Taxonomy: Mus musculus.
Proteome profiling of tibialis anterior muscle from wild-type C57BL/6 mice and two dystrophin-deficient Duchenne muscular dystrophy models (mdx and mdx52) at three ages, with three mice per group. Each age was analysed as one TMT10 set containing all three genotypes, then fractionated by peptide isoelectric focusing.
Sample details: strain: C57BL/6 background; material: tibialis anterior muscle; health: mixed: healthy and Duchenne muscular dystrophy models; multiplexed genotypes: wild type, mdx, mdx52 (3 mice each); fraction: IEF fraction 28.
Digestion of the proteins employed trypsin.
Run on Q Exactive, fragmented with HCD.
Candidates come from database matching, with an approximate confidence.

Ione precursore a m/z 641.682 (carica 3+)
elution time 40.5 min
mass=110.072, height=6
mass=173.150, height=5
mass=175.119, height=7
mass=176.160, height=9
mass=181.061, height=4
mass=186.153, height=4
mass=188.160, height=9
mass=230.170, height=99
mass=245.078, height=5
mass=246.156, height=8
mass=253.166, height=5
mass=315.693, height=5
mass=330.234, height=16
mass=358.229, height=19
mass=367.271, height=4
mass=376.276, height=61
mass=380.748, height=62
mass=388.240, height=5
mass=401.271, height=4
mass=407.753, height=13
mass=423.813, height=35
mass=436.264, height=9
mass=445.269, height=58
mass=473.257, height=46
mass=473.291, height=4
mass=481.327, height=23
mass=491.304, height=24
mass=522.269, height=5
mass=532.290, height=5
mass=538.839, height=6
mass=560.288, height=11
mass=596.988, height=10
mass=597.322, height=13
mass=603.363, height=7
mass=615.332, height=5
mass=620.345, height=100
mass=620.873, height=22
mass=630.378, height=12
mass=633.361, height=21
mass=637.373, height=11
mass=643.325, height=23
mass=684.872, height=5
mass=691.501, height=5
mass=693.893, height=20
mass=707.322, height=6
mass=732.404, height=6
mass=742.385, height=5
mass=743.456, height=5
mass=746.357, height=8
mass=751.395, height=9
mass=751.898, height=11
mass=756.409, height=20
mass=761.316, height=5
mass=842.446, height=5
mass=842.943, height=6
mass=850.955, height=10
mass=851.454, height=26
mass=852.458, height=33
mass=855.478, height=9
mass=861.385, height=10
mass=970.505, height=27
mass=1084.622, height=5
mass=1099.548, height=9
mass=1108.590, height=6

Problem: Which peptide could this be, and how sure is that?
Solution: (tmt)-QDSM(ox)LVDELRDK(tmt)
Confidence: very high

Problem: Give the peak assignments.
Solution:
230.170 → tag ion
246.156 → y2 2+
315.693 → y3-NH3 2+
330.234 → a1
358.229 → b1
376.276 → y1
380.748 → y4 2+
436.264 → y5-H2O 2+
445.269 → y5 2+
473.257 → b2
473.291 → y2-H2O
491.304 → y2
532.290 → a3
560.288 → b3
620.345 → prec-CH4SO 3+
630.378 → y3-NH3
643.325 → b4-CH4SO
707.322 → b4
743.456 → y4-NH3
756.409 → b5-CH4SO
855.478 → b6-CH4SO
970.505 → b7-CH4SO
1099.548 → b8-CH4SO

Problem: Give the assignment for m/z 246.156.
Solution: Peak at m/z 246.156, assigned y2 2+: the last 2 residues (DK), charge 2+.

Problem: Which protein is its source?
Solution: Eosinophil peroxidase (Epx, P49290), residues 533 to 544.

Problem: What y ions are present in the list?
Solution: y1, y2, y4 and y5.